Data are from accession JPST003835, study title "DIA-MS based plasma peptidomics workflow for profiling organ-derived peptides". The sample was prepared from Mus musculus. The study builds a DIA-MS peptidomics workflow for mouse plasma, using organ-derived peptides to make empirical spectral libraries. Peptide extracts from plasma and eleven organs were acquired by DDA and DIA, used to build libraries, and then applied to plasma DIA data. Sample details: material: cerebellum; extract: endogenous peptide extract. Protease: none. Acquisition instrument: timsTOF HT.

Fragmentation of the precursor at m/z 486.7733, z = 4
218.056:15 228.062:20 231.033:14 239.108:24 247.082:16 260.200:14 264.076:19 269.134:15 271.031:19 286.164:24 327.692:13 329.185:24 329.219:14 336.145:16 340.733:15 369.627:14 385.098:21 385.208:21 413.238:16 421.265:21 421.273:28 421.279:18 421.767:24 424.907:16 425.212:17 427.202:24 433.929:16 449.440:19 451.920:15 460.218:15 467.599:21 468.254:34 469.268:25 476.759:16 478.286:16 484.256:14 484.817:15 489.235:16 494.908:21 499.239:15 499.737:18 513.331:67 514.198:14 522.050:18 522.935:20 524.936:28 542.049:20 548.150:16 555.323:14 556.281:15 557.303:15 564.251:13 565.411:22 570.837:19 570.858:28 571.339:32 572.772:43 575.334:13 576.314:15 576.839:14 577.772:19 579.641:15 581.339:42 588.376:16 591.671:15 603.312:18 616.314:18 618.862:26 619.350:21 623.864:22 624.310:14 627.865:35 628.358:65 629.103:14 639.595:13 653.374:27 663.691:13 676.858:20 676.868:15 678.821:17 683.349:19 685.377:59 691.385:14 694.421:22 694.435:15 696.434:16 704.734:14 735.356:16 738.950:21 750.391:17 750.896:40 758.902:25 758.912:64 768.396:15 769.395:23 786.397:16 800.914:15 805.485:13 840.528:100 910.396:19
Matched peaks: 260.20 -> y2 | 329.19 -> b3 | 460.22 -> b8 2+ | 484.82 -> y8 2+ | 513.33 -> y9 2+ | 557.30 -> b5-H2O | 570.84 -> y10 2+ | 581.34 -> PRVDI internal | 618.86 -> y11-H2O 2+ | 619.35 -> y11-NH3 2+ | 627.87 -> y11 2+ | 676.86 -> y12-NH3 2+ | 685.38 -> y12 2+ | 750.39 -> y13-NH3 2+ | 758.91 -> y13 2+ | 786.40 -> b14 2+ | 840.53 -> y7
Leading candidate: AKEVFDNDGKPRVDILK
Match confidence: 0.99
Lower-ranked matches: none found
Modifications: none
Calculated mass: 1943.0476 Da
Explained intensity: 26%
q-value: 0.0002
Protein's organism: Mus musculus
Measured neutral mass: 1943.064 Da
Order not fixed by the main ion series: A1-E3, P11-D14, L16-K17